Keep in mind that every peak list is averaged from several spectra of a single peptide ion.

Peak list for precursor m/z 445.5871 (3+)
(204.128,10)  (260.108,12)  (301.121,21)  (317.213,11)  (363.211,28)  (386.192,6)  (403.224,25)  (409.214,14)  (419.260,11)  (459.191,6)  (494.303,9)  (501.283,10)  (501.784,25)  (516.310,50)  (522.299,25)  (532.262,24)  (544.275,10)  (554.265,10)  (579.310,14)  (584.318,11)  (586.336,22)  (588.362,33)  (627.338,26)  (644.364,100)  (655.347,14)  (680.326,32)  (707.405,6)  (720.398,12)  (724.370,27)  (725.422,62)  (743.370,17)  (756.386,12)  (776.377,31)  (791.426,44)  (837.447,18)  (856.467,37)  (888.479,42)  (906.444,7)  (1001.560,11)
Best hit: YGLIYHASLIGK, probability 99%
Modifications: none
Chemical formula: C64H99N15O16
Calculated mass: 1333.7394 Da
Intensity explained: 29%
Peak annotations:
204.13 → y2+
317.21 → y3+
363.21 → y7++
409.21 → int(HASL)
459.19 → int(YHAS)
501.28 → y9++
586.34 → y11++
588.36 → y6+
707.41 → y7-H2O+
725.42 → y7+
888.48 → y8+
1001.56 → y9+

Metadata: Organism(s): Zea mays. Acquired with CID fragmentation.